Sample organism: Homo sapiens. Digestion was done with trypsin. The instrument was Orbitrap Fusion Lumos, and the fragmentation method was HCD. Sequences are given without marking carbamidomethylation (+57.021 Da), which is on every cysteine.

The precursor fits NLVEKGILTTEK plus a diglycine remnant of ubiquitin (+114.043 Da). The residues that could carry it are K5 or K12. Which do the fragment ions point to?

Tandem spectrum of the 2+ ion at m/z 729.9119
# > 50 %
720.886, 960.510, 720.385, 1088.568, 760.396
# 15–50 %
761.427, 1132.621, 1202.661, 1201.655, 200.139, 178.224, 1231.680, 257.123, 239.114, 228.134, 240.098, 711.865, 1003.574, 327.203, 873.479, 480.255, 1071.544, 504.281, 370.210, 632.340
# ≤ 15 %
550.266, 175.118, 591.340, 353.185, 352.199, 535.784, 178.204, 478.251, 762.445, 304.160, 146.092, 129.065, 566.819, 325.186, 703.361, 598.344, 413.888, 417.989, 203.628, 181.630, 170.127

Ion evidence (y4 at 478.251, y5 at 591.340 and y7 at 761.427) fits K5, not K12. NLVEK(+114.04)GILTTEK, with K5 as the site.

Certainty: 0.99
Fragment assignments: 200.139 -> a2; 228.134 -> b2; 327.203 -> b3; 478.251 -> y4; 566.819 -> y9++; 591.340 -> y5; 761.427 -> y7; 1003.574 -> y8; 1132.621 -> y9; 1231.680 -> y10
Looks chimeric with: QQIQSIQQSIER, 2+, precursor 729.39. Ions: 175.118 -> y1; 257.123 -> b2; 304.160 -> y2; 370.210 -> b3; 504.281 -> y4; 632.340 -> y5; 760.396 -> y6; 873.479 -> y7; 960.510 -> y8; 1088.568 -> y9; 1201.655 -> y10